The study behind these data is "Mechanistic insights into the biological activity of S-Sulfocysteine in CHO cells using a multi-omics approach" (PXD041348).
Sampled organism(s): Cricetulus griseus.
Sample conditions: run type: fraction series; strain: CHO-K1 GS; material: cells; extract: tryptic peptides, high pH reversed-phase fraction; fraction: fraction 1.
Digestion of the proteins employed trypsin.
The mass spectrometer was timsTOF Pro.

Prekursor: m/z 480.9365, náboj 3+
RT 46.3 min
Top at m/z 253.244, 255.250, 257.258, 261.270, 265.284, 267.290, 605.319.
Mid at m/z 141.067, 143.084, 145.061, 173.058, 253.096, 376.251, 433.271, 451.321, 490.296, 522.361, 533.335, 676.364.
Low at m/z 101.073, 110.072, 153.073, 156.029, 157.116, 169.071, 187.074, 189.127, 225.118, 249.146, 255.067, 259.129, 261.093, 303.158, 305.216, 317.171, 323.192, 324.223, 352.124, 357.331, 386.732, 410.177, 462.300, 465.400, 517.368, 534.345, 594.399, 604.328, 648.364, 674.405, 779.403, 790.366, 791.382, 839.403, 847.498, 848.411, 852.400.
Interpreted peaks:
  605.319 b4
  490.296 b3
  451.321 y1
  433.271 b2
  522.361 y2
  376.251 b1
  676.364 b5
  305.216 whole tag
  848.411 b7
  791.382 b6
  648.364 a5
  462.300 a3
Proposed sequence: (tmtpro)-AGGDADGAAK(tmtpro)
Probability: 99%
Other possibilities: n/a
Modified residues: a TMTpro tag on the N-terminus and a TMTpro tag on K10; Molecular formula: C48[13C]14H103N13[15N]4O21; Monoisotopic mass: 1439.7866 Da; Share of listed intensity explained: 17%; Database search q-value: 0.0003; Precursor neutral mass: 1439.788 Da; Residues the ladder does not order: none